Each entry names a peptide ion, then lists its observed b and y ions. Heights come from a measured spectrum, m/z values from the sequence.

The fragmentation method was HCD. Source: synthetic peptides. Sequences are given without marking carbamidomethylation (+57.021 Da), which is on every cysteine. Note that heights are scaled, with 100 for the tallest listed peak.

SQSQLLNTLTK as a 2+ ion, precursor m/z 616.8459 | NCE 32
147.113  23 (y1+) | 216.098  100 (b2+) | 248.160  28 (y2+) | 303.130  12 (b3+) | 361.245  14 (y3+) | 431.188  4 (b4+) | 462.292  19 (y4+) | 544.273  6 (b5+) | 573.330  2 (y10++) | 576.335  34 (y5+)
657.357  5 (b6+) | 689.419  46 (y6+) | 771.400  1 (b7+) | 802.503  31 (y7+) | 872.447  3 (b8+) | 930.562  12 (y8+) | 1017.594  86 (y9+)

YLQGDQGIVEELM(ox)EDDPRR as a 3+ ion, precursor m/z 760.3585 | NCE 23
214.640  13 (y3++) | 272.154  3 (y4++) | 277.155  36 (b2+) | 405.213  18 (b3+) | 428.273  10 (y3+) | 462.235  2 (b4+) | 543.300  3 (y4+) | 577.262  3 (b5+) | 588.769  2 (y9++) | 653.291  7 (y10++)
702.825  19 (y11++) | 705.320  2 (b6+) | 759.367  4 (y12++) | 787.878  20 (y13++) | 851.907  15 (y14++) | 909.420  10 (y15++) | 937.931  100 (y16++) | 1001.960  95 (y17++) | 1058.502  5 (y18++)

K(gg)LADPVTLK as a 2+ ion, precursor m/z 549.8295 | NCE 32
147.113  19 (y1+) | 260.197  16 (y2+) | 320.177  1 (b5++) | 356.229  21 (b2+) | 361.245  26 (y3+) | 420.235  2 (b7++) | 427.266  13 (b3+) | 460.313  2 (y4+) | 542.293  28 (b4+) | 557.366  93 (y5+)
639.346  4 (b5+) | 672.393  20 (y6+) | 738.414  9 (b6+) | 743.430  100 (y7+) | 839.462  10 (b7+) | 856.514  36 (y8+) | 952.546  6 (b8+)

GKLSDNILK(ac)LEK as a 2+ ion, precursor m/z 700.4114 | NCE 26
147.113  14 (y1+) | 186.124  66 (b2+) | 276.155  15 (y2+) | 299.208  31 (b3+) | 386.240  9 (b4+) | 389.239  21 (y3+) | 501.267  28 (b5+) | 506.295  5 (b9++) | 559.345  25 (y4+) | 562.837  2 (b10++)
607.853  8 (y10++) | 615.310  3 (b6+) | 627.359  2 (b11++) | 671.901  13 (y11++) | 672.429  30 (y5+) | 728.394  11 (b7+) | 785.513  10 (y6+) | 841.478  10 (b8+) | 899.556  42 (y7+) | 1011.583  18 (b9+)
1014.583  27 (y8+) | 1101.615  100 (y9+) | 1124.667  14 (b10+) | 1214.699  81 (y10+) | 1253.710  16 (b11+)